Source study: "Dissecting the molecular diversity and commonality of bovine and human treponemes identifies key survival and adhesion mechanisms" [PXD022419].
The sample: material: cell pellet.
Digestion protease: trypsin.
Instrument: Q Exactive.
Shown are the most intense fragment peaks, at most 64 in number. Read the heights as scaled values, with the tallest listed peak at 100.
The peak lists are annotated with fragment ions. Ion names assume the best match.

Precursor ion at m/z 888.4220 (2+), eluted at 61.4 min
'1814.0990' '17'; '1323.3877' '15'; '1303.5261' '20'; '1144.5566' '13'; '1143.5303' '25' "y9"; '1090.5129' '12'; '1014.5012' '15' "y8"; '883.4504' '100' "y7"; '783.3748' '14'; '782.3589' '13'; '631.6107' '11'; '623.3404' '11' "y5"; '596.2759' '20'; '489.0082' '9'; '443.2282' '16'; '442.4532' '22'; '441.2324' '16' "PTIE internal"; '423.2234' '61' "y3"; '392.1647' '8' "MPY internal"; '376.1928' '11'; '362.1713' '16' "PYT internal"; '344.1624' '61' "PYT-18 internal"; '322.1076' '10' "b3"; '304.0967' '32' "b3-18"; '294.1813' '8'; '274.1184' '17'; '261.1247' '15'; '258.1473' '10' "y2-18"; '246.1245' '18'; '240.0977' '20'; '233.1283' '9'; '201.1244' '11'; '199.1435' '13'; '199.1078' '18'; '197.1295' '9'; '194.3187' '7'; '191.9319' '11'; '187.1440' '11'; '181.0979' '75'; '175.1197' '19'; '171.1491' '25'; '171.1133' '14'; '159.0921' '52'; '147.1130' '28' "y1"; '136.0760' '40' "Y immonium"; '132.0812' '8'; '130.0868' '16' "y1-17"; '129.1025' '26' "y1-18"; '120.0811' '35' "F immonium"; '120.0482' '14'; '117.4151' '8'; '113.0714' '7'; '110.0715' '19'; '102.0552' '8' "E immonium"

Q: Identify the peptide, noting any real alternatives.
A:
1. SSM(ox)PTIEMPYTVFEK (confidence 99%)

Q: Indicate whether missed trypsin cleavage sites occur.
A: Zero.

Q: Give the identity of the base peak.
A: m/z 883.4504 is labelled y7, which refers to the last 7 residues (PYTVFEK), charge 1+.